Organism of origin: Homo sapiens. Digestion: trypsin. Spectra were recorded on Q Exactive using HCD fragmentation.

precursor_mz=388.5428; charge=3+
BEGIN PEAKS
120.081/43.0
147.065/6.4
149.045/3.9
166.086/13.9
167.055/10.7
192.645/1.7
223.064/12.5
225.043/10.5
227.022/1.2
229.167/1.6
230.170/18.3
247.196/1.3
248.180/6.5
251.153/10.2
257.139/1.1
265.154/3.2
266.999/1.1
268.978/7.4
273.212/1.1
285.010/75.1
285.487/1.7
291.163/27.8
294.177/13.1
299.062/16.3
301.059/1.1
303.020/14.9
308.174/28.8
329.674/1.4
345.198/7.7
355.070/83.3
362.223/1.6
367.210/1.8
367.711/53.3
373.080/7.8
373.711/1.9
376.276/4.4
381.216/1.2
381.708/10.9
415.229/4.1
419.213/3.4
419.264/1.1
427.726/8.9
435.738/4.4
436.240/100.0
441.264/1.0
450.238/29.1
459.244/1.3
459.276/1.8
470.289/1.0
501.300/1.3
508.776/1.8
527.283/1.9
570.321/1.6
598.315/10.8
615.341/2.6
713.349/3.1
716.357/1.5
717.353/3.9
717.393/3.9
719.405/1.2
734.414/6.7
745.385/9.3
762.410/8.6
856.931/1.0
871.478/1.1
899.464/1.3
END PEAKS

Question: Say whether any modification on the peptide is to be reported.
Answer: Yes. On the peptide: a TMT 6/10/11-plex tag on the N-terminus.

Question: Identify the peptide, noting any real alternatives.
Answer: (+229.16)-DRNFHVF - secure, 98%

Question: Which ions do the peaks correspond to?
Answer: 120.081 immonium F; 166.086 y1; 230.170 intact tag; 251.153 b2^2+; 265.154 y2; 308.174 b3^2+; 345.198 b1; 381.708 b4^2+; 450.238 b5^2+; 501.300 b2; 598.315 b3-NH3; 615.341 b3; 734.414 a4; 745.385 b4-NH3; 762.410 b4; 871.478 a5; 899.464 b5

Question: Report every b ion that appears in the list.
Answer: b1, b2, b3, b4 and b5.